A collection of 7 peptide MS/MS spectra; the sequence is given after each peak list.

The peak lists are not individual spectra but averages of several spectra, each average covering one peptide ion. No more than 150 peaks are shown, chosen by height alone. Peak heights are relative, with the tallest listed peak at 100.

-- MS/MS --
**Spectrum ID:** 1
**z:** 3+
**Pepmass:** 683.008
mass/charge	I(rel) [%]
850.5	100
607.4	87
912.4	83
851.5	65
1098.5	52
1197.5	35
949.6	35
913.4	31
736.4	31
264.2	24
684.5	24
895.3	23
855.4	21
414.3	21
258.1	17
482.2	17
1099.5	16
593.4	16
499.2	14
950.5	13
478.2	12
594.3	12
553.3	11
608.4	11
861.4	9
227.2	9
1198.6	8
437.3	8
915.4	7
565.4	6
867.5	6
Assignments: 850.5 y8, 607.4 y6, 912.4 b8, 1098.5 b9, 1197.5 b10, 949.6 y9, 913.4 b8 13C, 736.4 y7, 855.4 b7, 258.1 y2-NH3, 1099.5 b9 13C, 593.4 b5, 950.5 y9 13C, 608.4 y6 13C, 1198.6 b10 13C, 437.3 a4, 565.4 a5
Likeliest peptide: AHQQQFDGWVNEAL(+6)AAQK - 0.99
Calculated mass: 2046.0015 Da
Matched intensity: 69%
Bonds covered: 7 of 17

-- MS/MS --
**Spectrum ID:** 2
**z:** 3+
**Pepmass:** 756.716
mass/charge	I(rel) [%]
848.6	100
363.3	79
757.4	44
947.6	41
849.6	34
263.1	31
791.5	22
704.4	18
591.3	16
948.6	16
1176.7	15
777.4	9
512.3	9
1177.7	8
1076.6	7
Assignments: 848.6 y8, 363.3 y3, 947.6 y9, 849.6 y8 13C, 263.1 b2, 791.5 y7, 704.4 b6, 591.3 b5, 948.6 y9 13C, 1176.7 y11, 1177.7 y11 13C, 1076.6 y20++
Likeliest peptide: DFEAQLASTETQVGN(deam)ELAPL(+6)K - 0.90
Calculated mass: 2267.1265 Da
Matched intensity: 86%
Bonds covered: 9 of 20

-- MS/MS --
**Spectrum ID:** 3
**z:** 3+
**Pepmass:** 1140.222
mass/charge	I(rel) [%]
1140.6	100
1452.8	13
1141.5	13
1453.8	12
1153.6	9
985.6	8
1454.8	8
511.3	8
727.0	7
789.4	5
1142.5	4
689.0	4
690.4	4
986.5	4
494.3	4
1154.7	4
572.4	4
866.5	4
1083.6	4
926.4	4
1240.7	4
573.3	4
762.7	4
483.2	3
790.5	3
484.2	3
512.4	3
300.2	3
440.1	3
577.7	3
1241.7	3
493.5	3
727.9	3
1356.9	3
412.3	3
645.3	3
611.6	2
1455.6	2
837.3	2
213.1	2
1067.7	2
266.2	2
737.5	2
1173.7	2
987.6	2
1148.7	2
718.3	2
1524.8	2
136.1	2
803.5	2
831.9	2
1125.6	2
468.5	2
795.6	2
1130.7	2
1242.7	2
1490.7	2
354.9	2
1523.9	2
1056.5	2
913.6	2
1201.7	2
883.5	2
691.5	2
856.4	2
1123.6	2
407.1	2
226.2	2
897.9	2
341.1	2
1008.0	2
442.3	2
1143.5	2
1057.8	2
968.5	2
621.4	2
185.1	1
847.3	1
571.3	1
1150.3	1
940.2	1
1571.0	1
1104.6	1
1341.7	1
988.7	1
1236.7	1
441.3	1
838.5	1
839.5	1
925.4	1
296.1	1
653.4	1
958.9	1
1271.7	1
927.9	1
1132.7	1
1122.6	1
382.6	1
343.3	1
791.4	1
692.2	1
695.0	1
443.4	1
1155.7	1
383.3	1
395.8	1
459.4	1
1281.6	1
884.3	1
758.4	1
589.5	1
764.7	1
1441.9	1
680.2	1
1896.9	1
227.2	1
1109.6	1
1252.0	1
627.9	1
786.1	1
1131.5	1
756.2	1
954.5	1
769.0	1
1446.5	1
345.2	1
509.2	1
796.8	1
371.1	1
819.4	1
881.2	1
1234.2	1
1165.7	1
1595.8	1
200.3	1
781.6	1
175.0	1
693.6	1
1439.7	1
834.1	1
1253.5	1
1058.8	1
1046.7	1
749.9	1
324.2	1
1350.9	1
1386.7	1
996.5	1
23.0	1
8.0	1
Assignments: 1452.8 y14, 1453.8 y14 13C, 1153.6 y11, 985.6 y9, 511.3 b5, 727.0 y14++, 789.4 y7, 689.0 b13++, 690.4 y6, 986.5 y9 13C, 494.3 b5-NH3, 1154.7 y11 13C, 1240.7 y12, 512.4 b5 13C, 440.1 b4, 1241.7 y12 13C, 493.5 y9++, 412.3 a4, 837.3 b8, 1524.8 y15 13C, 136.1 imm(Y), 1490.7 y29++, 1523.9 y15, 1056.5 y10, 691.5 y6 13C, 341.1 b3, 838.5 b8 13C, 819.4 b8-H2O, 175.0 y1, 324.2 b3-NH3
Likeliest peptide: PENVAPQTPEQNAIADGYAPDSPAPVVQQTSAR - 0.90
Calculated mass: 3417.6437 Da
Matched intensity: 28%
Bonds covered: 14 of 32

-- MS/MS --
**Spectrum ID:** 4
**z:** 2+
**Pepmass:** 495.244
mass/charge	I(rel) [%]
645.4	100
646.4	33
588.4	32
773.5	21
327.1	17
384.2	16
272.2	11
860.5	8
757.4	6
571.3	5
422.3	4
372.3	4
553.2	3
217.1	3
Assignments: 645.4 y5, 646.4 y5 13C, 588.4 y4, 773.5 y6, 327.1 b3-H2O, 384.2 b4-H2O, 272.2 y2-NH3, 860.5 y7, 217.1 b2
Likeliest peptide: ESQGWLNR - 0.99
Calculated mass: 988.4726 Da
Matched intensity: 92%
Bonds covered: 4 of 7

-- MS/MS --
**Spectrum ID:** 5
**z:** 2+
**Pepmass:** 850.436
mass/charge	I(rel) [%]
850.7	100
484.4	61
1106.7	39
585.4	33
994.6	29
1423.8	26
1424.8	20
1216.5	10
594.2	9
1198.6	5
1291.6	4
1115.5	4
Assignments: 484.4 y4, 1106.7 y10, 585.4 y5, 1423.8 y13, 1424.8 y13 13C, 1216.5 b11, 594.2 b5, 1198.6 b11-H2O, 1291.6 y12-NH3, 1115.5 b10
Likeliest peptide: FEDN(deam)SLTIGHTPLVR - 0.90
Calculated mass: 1698.8577 Da
Matched intensity: 62%
Bonds covered: 4 of 14

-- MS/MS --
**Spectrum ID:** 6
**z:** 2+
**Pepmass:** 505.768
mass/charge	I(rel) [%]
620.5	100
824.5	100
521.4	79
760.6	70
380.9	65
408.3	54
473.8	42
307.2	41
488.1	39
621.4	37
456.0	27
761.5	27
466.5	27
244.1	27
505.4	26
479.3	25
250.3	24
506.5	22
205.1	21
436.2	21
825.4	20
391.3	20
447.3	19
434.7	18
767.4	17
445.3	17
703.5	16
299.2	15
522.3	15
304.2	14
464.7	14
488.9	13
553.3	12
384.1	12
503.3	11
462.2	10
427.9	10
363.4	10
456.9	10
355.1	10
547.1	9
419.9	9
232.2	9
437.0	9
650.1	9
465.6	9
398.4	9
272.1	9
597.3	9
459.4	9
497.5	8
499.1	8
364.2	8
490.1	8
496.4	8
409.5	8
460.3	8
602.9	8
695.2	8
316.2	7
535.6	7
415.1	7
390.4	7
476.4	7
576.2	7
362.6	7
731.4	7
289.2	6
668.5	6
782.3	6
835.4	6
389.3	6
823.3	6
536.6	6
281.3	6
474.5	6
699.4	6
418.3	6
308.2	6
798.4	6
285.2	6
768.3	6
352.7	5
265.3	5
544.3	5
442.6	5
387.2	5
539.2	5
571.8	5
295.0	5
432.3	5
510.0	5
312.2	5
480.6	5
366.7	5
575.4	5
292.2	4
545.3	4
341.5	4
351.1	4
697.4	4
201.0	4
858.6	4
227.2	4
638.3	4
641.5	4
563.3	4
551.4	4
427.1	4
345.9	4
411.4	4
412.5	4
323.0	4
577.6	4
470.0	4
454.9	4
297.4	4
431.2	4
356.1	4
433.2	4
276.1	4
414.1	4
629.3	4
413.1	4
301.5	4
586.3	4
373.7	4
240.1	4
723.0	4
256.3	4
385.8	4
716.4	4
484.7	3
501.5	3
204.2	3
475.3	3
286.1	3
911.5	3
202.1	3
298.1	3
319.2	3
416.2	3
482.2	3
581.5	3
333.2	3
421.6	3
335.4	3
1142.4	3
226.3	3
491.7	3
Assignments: 620.5 y6, 824.5 y8, 521.4 y5, 621.4 y6 13C, 244.1 b3 or y2, 825.4 y8 13C, 767.4 b8 or y7, 522.3 y5 13C, 462.2 a5
Likeliest peptide: GEGM(ox)VL(+6)TGPK - 0.95
Calculated mass: 1009.5210 Da
Matched intensity: 23%
Bonds covered: 3 of 9

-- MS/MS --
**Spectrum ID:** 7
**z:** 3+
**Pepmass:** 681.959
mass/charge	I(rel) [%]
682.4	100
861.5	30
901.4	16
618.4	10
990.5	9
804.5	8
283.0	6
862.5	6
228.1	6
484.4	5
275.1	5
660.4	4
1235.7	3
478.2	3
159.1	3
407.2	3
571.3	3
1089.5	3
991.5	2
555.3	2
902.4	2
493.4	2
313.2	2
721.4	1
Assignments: 861.5 y9, 618.4 y6, 990.5 y10, 804.5 y8, 862.5 y9 13C, 484.4 b8++, 275.1 b2-H2O, 407.2 b3, 991.5 y10 13C, 721.4 b6-H2O
Likeliest peptide: EYNFQGNNSEGADAQTGNK - 0.90
Calculated mass: 2042.8566 Da
Matched intensity: 34%
Bonds covered: 6 of 18

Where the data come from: In terms of species, the sample is from Escherichia coli. Fragmentation | HCD. Fragment masses are of low resolution, good to about 0.5 m/z.